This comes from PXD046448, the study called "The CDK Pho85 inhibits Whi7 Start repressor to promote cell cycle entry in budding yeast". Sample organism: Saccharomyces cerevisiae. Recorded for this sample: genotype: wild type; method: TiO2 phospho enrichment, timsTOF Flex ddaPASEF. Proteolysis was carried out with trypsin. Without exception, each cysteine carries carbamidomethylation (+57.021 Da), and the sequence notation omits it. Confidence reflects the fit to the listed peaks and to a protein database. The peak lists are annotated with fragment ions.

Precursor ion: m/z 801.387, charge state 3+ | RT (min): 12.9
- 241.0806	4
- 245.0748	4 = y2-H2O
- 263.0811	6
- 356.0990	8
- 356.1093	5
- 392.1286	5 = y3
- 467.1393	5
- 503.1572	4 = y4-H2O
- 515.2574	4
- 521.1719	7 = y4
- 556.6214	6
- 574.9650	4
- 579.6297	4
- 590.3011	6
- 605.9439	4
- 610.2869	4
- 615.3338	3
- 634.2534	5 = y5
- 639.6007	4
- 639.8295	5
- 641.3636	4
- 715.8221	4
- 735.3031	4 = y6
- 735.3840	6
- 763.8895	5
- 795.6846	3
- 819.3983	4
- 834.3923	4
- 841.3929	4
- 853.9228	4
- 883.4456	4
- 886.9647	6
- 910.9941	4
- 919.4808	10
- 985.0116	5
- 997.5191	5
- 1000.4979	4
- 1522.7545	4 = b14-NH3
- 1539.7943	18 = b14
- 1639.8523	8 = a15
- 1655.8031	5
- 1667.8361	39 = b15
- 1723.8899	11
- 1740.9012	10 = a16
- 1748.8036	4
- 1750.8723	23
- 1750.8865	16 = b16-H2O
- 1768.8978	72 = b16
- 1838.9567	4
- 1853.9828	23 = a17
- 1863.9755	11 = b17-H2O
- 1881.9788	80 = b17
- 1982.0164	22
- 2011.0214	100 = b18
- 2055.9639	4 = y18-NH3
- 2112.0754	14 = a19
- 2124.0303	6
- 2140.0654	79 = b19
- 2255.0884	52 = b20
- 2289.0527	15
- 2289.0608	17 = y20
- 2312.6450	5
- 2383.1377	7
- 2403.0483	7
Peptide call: ISENGQRDLDRIAAQTLEEDE, strong
PTMs: none
Theoretical neutral mass: 2401.1357 Da
Matched intensity: 69%
Bond coverage: 8 of 20
Precursor neutral mass: 2401.139 Da
Order not fixed by the main ion series: S2-A14